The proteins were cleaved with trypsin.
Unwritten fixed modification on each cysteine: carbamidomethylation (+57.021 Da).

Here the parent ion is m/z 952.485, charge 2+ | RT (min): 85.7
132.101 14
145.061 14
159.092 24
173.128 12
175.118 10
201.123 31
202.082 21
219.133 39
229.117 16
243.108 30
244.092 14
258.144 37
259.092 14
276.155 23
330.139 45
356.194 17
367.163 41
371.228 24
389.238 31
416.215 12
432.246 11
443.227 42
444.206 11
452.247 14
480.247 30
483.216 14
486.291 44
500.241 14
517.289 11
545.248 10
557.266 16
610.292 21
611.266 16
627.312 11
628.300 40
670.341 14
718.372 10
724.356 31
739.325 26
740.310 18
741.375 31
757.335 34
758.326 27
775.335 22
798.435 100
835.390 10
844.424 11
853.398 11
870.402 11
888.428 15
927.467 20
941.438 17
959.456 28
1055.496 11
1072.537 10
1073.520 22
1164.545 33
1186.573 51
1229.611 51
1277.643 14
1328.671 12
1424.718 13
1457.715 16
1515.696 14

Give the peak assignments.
{"132.10": "y1+ +L", "219.13": "y2+ +S", "276.16": "y3+ +G", "389.24": "y4+ +I", "517.29": "y5+ +Q", "718.37": "y7+ +SN", "201.12": "b2+ +LS", "444.21": "b4+ +NE", "545.25": "b5+ +T", "775.34": "b7+ +TE", "888.43": "b8+ +L", "959.46": "b9+ +A", "1073.52": "b10+ +N", "1186.57": "b11+ +L", "258.14": "y3-H2O+", "371.23": "y4-H2O+", "628.30": "b6-H2O+", "757.34": "b7-H2O+", "758.33": "b7-NH3+", "1055.50": "b10-H2O+", "173.13": "a2+", "416.22": "a4+", "330.14": "int SNQ", "356.19": "int NQI"}

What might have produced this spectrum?
LSNETTELANLSNQIGSL
Probability: 99%

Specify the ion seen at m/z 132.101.
mz=132.101; ion=y1+; description=the last residue (L), charge 1+

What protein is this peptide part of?
EDE1 protein (SMACR_08160, A0A8S8ZCT8), residues 533 to 550.

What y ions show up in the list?
y1, y2, y3, y4, y5 and y7.